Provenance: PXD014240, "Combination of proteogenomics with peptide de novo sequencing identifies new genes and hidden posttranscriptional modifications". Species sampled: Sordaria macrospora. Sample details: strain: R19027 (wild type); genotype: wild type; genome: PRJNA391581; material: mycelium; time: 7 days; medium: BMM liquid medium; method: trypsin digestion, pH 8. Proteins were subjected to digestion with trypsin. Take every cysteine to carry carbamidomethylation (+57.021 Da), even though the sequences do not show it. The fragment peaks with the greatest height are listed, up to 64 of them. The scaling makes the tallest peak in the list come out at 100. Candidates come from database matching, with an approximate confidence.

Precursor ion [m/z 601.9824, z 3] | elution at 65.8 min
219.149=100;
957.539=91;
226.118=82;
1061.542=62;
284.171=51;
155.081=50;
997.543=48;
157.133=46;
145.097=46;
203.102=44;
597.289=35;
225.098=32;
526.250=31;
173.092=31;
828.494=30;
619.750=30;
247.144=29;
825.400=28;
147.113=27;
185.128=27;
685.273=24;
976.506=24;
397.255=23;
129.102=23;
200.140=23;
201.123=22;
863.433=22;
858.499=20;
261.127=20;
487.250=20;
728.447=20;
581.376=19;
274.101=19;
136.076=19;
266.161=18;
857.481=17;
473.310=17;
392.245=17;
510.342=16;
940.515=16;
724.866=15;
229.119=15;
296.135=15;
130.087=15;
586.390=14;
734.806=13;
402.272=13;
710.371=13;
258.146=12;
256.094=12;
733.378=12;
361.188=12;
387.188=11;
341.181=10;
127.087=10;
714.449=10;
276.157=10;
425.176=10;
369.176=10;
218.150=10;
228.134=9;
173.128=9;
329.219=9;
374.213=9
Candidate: ATAIADSLGM[+15.9949]EFALIHK
Confidence in the match: confident
PTMs: oxidation on M10 | Molecular formula: C80H130N20O25S | Calculated monoisotopic mass: 1802.9237 Da | Error: +0.9 ppm | Taxon: Sordaria macrospora | Observed mass: 1802.925 Da | Residues the ladder does not order: A1-T2, A3-L8, G9-M10
Fragment assignments: b3-H2O at 226.118 | y9 at 1061.542 | y2 at 284.171 | b2-H2O at 155.081 | y9-CH4SO at 997.543 | a2 at 145.097 | b2 at 173.092 | y1 at 147.113 | y3 at 397.255 | y1-H2O at 129.102 | y6 at 728.447 | y5 at 581.376 | internal ADS at 274.101 | y2-H2O at 266.161 | y7 at 857.481 | y4 at 510.342 | y1-NH3 at 130.087 | internal SLG at 258.146 | internal ADS-H2O at 256.094 | internal IADS at 387.188
Likely also present: FVENQLAALAK, 2+, precursor 602.34. Ions: y2 at 218.150 | b2 at 247.144 | y4 at 402.272 | y5 at 473.310 | y6 at 586.390 | y7 at 714.449 | y8 at 828.494 | y9 at 957.539